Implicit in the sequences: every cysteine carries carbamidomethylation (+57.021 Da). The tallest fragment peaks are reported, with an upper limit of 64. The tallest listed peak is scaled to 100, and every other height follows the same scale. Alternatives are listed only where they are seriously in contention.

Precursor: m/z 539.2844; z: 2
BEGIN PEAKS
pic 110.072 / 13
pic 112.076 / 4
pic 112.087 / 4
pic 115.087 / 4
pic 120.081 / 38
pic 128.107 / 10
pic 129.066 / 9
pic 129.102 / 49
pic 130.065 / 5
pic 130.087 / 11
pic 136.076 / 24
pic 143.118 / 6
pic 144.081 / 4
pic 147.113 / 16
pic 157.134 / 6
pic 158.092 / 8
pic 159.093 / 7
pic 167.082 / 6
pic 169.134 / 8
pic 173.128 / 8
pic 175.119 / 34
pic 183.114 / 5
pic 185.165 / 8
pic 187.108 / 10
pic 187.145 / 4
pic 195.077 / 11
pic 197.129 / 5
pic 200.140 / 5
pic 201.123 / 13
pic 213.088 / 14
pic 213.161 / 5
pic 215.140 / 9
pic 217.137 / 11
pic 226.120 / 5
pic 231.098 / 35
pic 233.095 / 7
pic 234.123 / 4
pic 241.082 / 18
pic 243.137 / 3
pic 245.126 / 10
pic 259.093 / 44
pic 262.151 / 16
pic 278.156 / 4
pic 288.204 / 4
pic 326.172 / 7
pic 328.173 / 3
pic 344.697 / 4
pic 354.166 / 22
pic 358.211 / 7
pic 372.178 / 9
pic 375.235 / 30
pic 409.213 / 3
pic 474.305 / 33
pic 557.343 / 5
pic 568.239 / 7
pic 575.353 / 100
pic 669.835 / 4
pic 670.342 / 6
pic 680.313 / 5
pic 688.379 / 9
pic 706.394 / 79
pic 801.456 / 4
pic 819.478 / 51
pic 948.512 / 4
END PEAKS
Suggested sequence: EELMTVLSR, confident
PTMs: none; Formula: C45H80N12O16S; Theoretical neutral mass: 1076.5536 Da; Share of listed intensity explained: 63%; Bonds covered: 8 of 8; Source protein: Laminin subunit alpha-3 (LAMA3, Q16787); Protein positions: 1604-1612; Taxon: Homo sapiens; Precursor neutral mass: 1076.554 Da
Peaks accounted for:
112.087  immonium R-NH3
158.092  y1-NH3
173.128  int(TV-CO)
175.119  y1
183.114  int(TV-H2O)
185.165  int(VL-CO)
201.123  int(TV)
213.161  int(VL)
215.140  int(EL-CO)
231.098  a2
233.095  int(MT)
241.082  b2-H2O
243.137  int(EL)
245.126  y2-NH3
259.093  b2
262.151  y2
344.697  y6-H2O 2+
354.166  b3-H2O
358.211  y3-NH3
372.178  b3
375.235  y3
474.305  y4
557.343  y5-H2O
575.353  y5
688.379  y6-H2O
706.394  y6
819.478  y7
948.512  y8

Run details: Taxon: Homo sapiens. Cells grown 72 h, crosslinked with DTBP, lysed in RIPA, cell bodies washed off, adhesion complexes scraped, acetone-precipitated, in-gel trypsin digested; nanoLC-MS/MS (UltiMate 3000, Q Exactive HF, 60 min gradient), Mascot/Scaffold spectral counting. Sample conditions: material: integrin adhesion complexes from keratinocytes; time: 72 h culture; extract: DTBP-crosslinked integrin adhesion complex isolation, in-gel trypsin digestion. The peptides come from proteins digested with trypsin. These spectra were measured on Q Exactive HF.